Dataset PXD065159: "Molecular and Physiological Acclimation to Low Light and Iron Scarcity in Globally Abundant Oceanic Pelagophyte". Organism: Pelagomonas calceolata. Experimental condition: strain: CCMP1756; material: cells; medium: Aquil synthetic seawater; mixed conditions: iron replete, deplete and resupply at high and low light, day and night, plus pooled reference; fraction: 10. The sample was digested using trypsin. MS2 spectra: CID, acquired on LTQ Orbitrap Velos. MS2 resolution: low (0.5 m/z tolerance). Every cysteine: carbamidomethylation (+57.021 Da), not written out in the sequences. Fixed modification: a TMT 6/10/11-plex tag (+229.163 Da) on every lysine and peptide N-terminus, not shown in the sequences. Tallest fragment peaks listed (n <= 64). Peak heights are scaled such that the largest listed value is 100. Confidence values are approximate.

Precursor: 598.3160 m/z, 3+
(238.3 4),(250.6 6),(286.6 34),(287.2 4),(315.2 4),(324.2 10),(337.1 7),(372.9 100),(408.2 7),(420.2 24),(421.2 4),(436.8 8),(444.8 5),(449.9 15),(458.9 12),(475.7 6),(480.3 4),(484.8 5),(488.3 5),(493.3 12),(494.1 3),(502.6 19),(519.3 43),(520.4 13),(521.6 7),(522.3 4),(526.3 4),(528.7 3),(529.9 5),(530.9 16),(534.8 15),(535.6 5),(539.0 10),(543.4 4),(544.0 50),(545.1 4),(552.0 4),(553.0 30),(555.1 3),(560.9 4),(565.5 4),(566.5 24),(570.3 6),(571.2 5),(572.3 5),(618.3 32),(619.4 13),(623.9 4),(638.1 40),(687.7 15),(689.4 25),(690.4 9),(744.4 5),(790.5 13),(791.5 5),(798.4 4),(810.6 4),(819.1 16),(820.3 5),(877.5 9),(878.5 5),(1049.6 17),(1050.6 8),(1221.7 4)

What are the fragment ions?
420.2 [y4]; 519.3 [y5]; 618.3 [y6]; 689.4 [y7]; 790.5 [y8]; 877.5 [y9]; 1049.6 [y11]; 1221.7 [y13]; 572.3 [b3]; 286.6 [b3²⁺]; 744.4 [b5]; 372.9 [b5²⁺]; 408.2 [b6²⁺]; 458.9 [b7²⁺]; 502.6 [b8²⁺]; 553.0 [b9²⁺]; 638.1 [b11²⁺]; 687.7 [b12²⁺]; 798.4 [b6-NH3]; 449.9 [b7-H2O²⁺]; 493.3 [b8-H2O²⁺]; 544.0 [b9-H2O²⁺]; 421.2 [y4 13C]; 520.4 [y5 13C]; 619.4 [y6 13C]; 690.4 [y7 13C]; 791.5 [y8 13C]; 878.5 [y9 13C]; 1050.6 [y11 13C]

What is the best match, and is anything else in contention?
1. RADGDATSTAVVSTGR [99%]